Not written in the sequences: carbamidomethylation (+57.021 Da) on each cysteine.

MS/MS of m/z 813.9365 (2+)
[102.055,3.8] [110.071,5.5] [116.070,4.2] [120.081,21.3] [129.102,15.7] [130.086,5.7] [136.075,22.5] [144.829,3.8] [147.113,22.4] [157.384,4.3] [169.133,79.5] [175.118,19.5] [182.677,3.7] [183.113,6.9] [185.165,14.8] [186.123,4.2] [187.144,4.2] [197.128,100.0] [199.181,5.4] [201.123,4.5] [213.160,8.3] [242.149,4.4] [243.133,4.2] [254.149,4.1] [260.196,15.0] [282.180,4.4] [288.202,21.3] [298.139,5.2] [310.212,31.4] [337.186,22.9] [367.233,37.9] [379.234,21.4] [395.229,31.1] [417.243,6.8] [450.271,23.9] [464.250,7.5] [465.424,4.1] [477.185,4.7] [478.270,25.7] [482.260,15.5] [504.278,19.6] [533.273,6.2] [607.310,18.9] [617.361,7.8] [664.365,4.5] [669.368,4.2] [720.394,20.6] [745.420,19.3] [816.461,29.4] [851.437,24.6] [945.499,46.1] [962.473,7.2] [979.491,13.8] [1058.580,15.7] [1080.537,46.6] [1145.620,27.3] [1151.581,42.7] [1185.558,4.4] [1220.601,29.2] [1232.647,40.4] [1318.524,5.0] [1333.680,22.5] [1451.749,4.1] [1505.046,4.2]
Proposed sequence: (pyro)-QGLISSIEAQLSELR - confident, 99%
Theoretical neutral mass: 1625.8625 Da
Source protein: Keratin, type I cytoskeletal 13 (KRT13, P13646)
Precursor neutral mass: 1625.858 Da
Matched peaks:
[102.055,3.8](immonium E) [110.071,5.5](unknown) [116.070,4.2](unknown) [120.081,21.3](unknown) [129.102,15.7](unknown) [130.086,5.7](unknown) [136.075,22.5](unknown) [144.829,3.8](unknown) [147.113,22.4](unknown) [157.384,4.3](unknown) [169.133,79.5](unknown) [175.118,19.5](y1) [182.677,3.7](unknown) [183.113,6.9](unknown) [185.165,14.8](unknown) [186.123,4.2](unknown) [187.144,4.2](unknown) [197.128,100.0](unknown) [199.181,5.4](unknown) [201.123,4.5](unknown) [213.160,8.3](unknown) [242.149,4.4](unknown) [243.133,4.2](unknown) [254.149,4.1](a3) [260.196,15.0](unknown) [282.180,4.4](unknown) [288.202,21.3](y2) [298.139,5.2](unknown) [310.212,31.4](unknown) [337.186,22.9](unknown) [367.233,37.9](a4) [379.234,21.4](unknown) [395.229,31.1](b4) [417.243,6.8](y3) [450.271,23.9](unknown) [464.250,7.5](b5-H2O) [465.424,4.1](unknown) [477.185,4.7](unknown) [478.270,25.7](unknown) [482.260,15.5](b5) [504.278,19.6](y4) [533.273,6.2](unknown) [607.310,18.9](unknown) [617.361,7.8](y5) [664.365,4.5](b7-H2O) [669.368,4.2](unknown) [720.394,20.6](unknown) [745.420,19.3](y6) [816.461,29.4](y7) [851.437,24.6](unknown) [945.499,46.1](y8) [962.473,7.2](unknown) [979.491,13.8](unknown) [1058.580,15.7](y9) [1080.537,46.6](unknown) [1145.620,27.3](y10) [1151.581,42.7](unknown) [1185.558,4.4](unknown) [1220.601,29.2](unknown) [1232.647,40.4](y11) [1318.524,5.0](unknown) [1333.680,22.5](unknown) [1451.749,4.1](unknown) [1505.046,4.2](unknown)

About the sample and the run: The sample originates from Homo sapiens. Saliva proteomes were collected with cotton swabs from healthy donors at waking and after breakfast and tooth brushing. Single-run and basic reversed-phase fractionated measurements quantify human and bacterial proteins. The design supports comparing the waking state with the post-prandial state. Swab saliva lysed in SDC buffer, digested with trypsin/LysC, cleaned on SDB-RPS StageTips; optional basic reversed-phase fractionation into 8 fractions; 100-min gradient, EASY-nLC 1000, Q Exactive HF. Dissociation method: HCD.